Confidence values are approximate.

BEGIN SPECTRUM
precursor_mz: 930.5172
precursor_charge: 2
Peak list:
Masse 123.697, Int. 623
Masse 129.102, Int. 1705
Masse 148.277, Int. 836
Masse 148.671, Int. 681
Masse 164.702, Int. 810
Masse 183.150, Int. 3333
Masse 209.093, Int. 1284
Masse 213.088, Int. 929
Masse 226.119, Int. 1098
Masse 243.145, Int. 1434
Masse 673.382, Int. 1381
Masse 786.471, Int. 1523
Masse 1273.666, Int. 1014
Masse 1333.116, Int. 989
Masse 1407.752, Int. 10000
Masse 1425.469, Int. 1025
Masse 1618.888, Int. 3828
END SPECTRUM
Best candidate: NKPLPDFYVIGLQEVK
How sure: 90%
Elemental formula: C88H138N20O24
Error: +0.3 ppm
Cleavages seen: 4 of 15
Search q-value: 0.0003
From protein: Inositol polyphosphate 5-phosphatase K-like isoform X1 (LOC113498844, A0A7E5W2C2)
Residues: 35-50
Precursor neutral mass: 1859.020 Da
Residues whose order the peaks leave open: N1-K2, P3-L4, P5-V9, G11-K16
Peak assignments:
- 673.382: y6
- 786.471: y7
- 1407.752: y12
- 243.145: b2
- 129.102: y1-18
- 226.119: b2-17
- 213.088: int(PD)

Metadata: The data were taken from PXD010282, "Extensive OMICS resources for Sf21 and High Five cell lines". The study's record names Spodoptera frugiperda and Trichoplusia ni. Sample conditions: strain: High Five; material: cells; extract: tryptic peptides, high pH reversed-phase prefractionated; method: MaxQuant Andromeda peak list, HCD FTMS. Digestion was done with trypsin. Fragment peaks have been charge-reduced to 1+ wherever their charge could be determined.